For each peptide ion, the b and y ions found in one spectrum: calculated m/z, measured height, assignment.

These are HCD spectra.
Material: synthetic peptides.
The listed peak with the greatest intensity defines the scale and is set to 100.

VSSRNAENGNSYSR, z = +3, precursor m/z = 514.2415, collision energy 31
{175.119, 22} "y1+"
{187.108, 24} "b2+"
{262.151, 33} "y2+"
{313.648, 6} "y5++"
{372.685, 14} "b7++"
{425.214, 34} "y3+"
{458.218, 9} "b9++"
{512.246, 64} "y4+"
{544.284, 6} "b5+"
{615.321, 22} "b6+"
{626.289, 51} "y5+"
{677.808, 57} "y12++"
{683.311, 84} "y6+"
{721.324, 100} "y13++"
{744.363, 45} "b7+"
{797.354, 28} "y7+"
{858.406, 7} "b8+"
{915.428, 6} "b9+"

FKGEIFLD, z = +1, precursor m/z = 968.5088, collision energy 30
{247.129, 13} "y2+"
{276.171, 62} "b2+"
{333.192, 13} "b3+"
{394.197, 12} "y3+"
{462.235, 84} "b4+"
{575.319, 100} "b5+"
{722.387, 85} "b6+"
{821.440, 15} "y7+"
{835.471, 64} "b7+"

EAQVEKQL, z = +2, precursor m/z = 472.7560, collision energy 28
{132.102, 72} "y1+"
{201.087, 15} "b2+"
{260.160, 35} "y2+"
{329.146, 41} "b3+"
{372.716, 15} "y6++"
{388.255, 67} "y3+"
{517.298, 100} "y4+"
{616.366, 96} "y5+"
{744.425, 17} "y6+"
{813.410, 22} "b7+"

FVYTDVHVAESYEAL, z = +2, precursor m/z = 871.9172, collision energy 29
{132.102, 54} "y1+"
{203.139, 74} "y2+"
{247.144, 100} "b2+"
{332.182, 7} "y3+"
{410.207, 11} "b3+"
{495.245, 3} "y4+"
{511.255, 5} "b4+"
{581.282, 8} "b10++"
{624.798, 14} "b11++"
{626.282, 10} "b5+"
{725.350, 7} "b6+"
{862.409, 31} "b7+"
{961.478, 45} "b8+"
{1018.484, 5} "y9+"
{1032.515, 26} "b9+"
{1117.552, 3} "y10+"
{1161.557, 38} "b10+"
{1232.579, 4} "y11+"
{1248.589, 41} "b11+"
{1333.627, 10} "y12+"
{1411.653, 13} "b12+"
{1496.690, 24} "y13+"
{1540.695, 32} "b13+"
{1611.733, 7} "b14+"

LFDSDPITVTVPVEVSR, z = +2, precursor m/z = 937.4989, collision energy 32
{175.119, 15} "y1+"
{261.160, 21} "b2+"
{262.151, 5} "y2+"
{361.219, 8} "y3+"
{376.187, 20} "b3+"
{463.219, 5} "b4+"
{490.262, 5} "y4+"
{578.246, 15} "b5+"
{648.880, 3} "y12++"
{675.298, 12} "b6+"
{686.383, 95} "y6+"
{785.452, 24} "y7+"
{788.383, 12} "b7+"
{886.499, 82} "y8+"
{889.430, 4} "b8+"
{985.568, 41} "y9+"
{988.499, 3} "b9+"
{1086.615, 73} "y10+"
{1199.699, 9} "y11+"
{1296.752, 100} "y12+"
{1411.779, 7} "y13+"
{1498.811, 4} "y14+"
{1613.838, 7} "y15+"

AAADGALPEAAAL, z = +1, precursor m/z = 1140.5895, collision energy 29
{203.139, 3} "y2+"
{214.119, 3} "b3+"
{329.146, 6} "b4+"
{345.213, 5} "y4+"
{386.167, 9} "b5+"
{457.204, 26} "b6+"
{570.288, 24} "b7+"
{571.309, 100} "y6+"
{684.393, 6} "y7+"
{796.384, 3} "b9+"
{867.421, 3} "b10+"
{938.458, 2} "b11+"

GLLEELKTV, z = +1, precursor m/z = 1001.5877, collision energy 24
{284.197, 3} "b3+"
{347.229, 22} "y3+"
{413.239, 6} "b4+"
{460.313, 16} "y4+"
{542.282, 38} "b5+"
{589.356, 9} "y5+"
{655.366, 86} "b6+"
{718.398, 5} "y6+"
{783.461, 43} "b7+"
{831.482, 5} "y7+"
{884.509, 100} "b8+"

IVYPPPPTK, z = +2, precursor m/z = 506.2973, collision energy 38
{147.113, 5} "y1+"
{213.160, 39} "b2+"
{248.160, 5} "y2+"
{270.163, 7} "y5++"
{318.689, 24} "y6++"
{345.213, 24} "y3+"
{442.266, 95} "y4+"
{539.319, 100} "y5+"
{636.372, 60} "y6+"
{799.435, 8} "y7+"

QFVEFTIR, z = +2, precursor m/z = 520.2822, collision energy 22
{175.119, 14} "y1+"
{276.134, 24} "b2+"
{288.203, 12} "y2+"
{333.184, 3} "y5++"
{375.203, 10} "b3+"
{382.719, 29} "y6++"
{389.251, 50} "y3+"
{456.253, 2} "y7++"
{504.245, 2} "b4+"
{536.319, 86} "y4+"
{665.362, 100} "y5+"
{764.430, 63} "y6+"
{911.499, 6} "y7+"

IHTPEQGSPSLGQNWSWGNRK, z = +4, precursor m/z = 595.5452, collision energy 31
{147.113, 16} "y1+"
{251.150, 18} "b2+"
{289.650, 6} "b5++"
{303.214, 3} "y2+"
{352.198, 18} "b3+"
{353.680, 5} "b6++"
{382.190, 6} "b7++"
{425.706, 3} "b8++"
{474.278, 15} "y4+"
{510.592, 25} "y13+++"
{524.260, 4} "y8++"
{578.293, 21} "b5+"
{588.289, 3} "y9++"
{616.800, 21} "y10++"
{644.310, 5} "y17+++"
{660.358, 17} "y5+"
{673.342, 21} "y11++"
{706.352, 9} "b6+"
{710.344, 3} "y19+++"
{716.858, 26} "y12++"
{747.390, 28} "y6+"
{763.373, 20} "b7+"
{765.384, 100} "y13++"
{808.900, 6} "y14++"
{850.405, 9} "b8+"
{933.469, 7} "y7+"
{1047.512, 8} "y8+"
{1175.570, 3} "y9+"
{1232.592, 6} "y10+"

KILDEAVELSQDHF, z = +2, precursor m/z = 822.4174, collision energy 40
{166.086, 4} "y1+"
{242.186, 15} "b2+"
{303.145, 100} "y2+"
{355.270, 13} "b3+"
{418.172, 32} "y3+"
{470.297, 9} "b4+"
{546.231, 11} "y4+"
{633.263, 38} "y5+"
{670.377, 9} "b6+"
{746.347, 17} "y6+"
{769.445, 6} "b7+"
{875.389, 13} "y7+"
{898.488, 6} "b8+"
{974.458, 9} "y8+"
{1045.495, 6} "y9+"
{1174.537, 2} "y10+"
{1289.564, 2} "y11+"